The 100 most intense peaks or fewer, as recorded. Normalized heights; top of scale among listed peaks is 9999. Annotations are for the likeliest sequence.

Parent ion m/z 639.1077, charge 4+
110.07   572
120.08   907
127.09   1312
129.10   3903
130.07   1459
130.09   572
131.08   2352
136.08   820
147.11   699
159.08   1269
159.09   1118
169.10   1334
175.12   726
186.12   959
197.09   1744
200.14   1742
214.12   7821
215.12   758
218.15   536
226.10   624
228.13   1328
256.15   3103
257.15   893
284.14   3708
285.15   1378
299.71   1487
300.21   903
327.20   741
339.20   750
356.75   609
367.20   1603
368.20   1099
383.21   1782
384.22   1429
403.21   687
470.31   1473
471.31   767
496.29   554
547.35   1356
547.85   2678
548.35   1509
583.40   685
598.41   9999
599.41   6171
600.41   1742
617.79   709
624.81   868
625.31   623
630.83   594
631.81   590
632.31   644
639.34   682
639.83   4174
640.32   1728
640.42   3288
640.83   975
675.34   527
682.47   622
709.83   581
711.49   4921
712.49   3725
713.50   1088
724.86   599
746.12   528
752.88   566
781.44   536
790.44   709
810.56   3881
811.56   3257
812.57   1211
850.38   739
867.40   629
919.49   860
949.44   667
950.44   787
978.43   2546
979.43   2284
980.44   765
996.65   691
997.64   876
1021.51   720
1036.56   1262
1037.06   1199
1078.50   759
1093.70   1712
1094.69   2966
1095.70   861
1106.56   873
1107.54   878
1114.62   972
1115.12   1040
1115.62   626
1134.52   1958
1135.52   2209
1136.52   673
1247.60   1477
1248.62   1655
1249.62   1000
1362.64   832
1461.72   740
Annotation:
m/z 147.11: y1+
m/z 598.41: y5+
m/z 299.71: y5++
m/z 200.14: y5+++
m/z 711.49: y6+
m/z 810.56: y7+
m/z 1093.70: y9+
m/z 547.35: y9++
m/z 214.12: b2+
m/z 327.20: b3+
m/z 129.10: y1-H2O+
m/z 130.09: y1-NH3+
m/z 197.09: b2-NH3+
m/z 367.20: b4-NH3+
m/z 186.12: a2+
m/z 228.13: VGA internal
m/z 383.21: PWV internal
m/z 496.29: PWVL internal
m/z 136.08: immonium Y
m/z 159.09: immonium W
m/z 215.12: b2+ M+1
m/z 300.21: y5++ M+1
m/z 599.41: y5+ M+1
m/z 600.41: y5+ M+2
m/z 712.49: y6+ M+1
m/z 713.50: y6+ M+2
m/z 811.56: y7+ M+1
m/z 812.57: y7+ M+2
First choice: VNLGVGAYRTDEGQPWVLPVVRK
Assignment confidence: 90%
Molecular formula: C116H185N33O32 | Monoisotopic mass: 2552.3863 Da | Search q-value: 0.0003 | Order not fixed by the main ion series: V1-N2, G4-Q14, P15-W16, P19-R22

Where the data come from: Organisms in this study: Anolis carolinensis and Pogona vitticeps. The sample: material: back skin. Digest: trypsin. How were the spectra acquired? On Orbitrap Exploris 480, using HCD.